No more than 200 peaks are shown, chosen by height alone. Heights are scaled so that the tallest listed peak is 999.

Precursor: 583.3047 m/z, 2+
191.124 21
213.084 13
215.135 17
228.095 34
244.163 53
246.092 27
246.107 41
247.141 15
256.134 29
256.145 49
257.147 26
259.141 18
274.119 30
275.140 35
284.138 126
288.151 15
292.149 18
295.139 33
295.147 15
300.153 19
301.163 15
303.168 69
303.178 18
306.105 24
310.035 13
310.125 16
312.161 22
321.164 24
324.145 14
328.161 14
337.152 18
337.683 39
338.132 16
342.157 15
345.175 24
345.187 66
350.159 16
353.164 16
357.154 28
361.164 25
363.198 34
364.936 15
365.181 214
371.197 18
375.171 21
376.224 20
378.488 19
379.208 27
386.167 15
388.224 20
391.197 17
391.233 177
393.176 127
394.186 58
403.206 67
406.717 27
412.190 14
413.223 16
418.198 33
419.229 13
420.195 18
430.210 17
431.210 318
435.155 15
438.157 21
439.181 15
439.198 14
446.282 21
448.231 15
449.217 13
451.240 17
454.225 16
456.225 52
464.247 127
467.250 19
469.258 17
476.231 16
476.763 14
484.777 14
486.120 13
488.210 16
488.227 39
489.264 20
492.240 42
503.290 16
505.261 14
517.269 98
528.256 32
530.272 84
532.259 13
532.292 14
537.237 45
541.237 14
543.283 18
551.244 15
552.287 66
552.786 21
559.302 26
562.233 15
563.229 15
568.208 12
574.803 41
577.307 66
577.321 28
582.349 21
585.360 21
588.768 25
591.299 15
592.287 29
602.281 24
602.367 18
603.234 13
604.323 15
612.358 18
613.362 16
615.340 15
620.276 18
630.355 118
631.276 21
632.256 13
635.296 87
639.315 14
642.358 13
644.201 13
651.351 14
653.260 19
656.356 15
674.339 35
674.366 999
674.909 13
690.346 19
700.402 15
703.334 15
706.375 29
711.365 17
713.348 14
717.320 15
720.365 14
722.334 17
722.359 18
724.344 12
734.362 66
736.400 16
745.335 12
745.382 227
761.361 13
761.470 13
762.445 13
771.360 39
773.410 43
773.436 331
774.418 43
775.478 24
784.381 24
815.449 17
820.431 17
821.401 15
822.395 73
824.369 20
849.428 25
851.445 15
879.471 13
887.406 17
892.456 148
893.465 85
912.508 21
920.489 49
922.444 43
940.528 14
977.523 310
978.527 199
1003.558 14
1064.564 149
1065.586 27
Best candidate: TSGFVPWFPK
ID confidence: firm, 99%
PTMs: none
Chemical formula: C59H80N12O13
Neutral mass: 1164.595 Da
Order not shown by the fragments: P9-K10
Fragment annotation: b3-18 at 228.095, y2 at 244.163, b3 at 246.107, int. FV at 247.141, int. PW-28 at 256.145, int. PW at 284.138, y5(2+) at 337.683, a4 at 365.181, b4-18 at 375.171, int. SGFV at 391.197, y3 at 391.233, b4 at 393.176, int. PWF at 431.210, a5 at 464.247, y8(2+) at 489.264, b5 at 492.240, int. PWFP at 528.256, int. FVPW at 530.272, y4-18 at 559.302, prec-17(2+) at 574.803, y4 at 577.307, y5 at 674.366, y6 at 773.436, y7 at 920.489, b8 at 922.444, y8 at 977.523, y8 iso1 at 978.527, y9 at 1064.564

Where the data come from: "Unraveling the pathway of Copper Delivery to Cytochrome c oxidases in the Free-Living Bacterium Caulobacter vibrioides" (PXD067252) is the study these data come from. The sample is from Caulobacter vibrioides NA1000. Conditions of this sample: strain: NA1000; material: whole cells. Digestion of the proteins employed trypsin. The mass spectrometer used for acquisition was timsTOF Pro.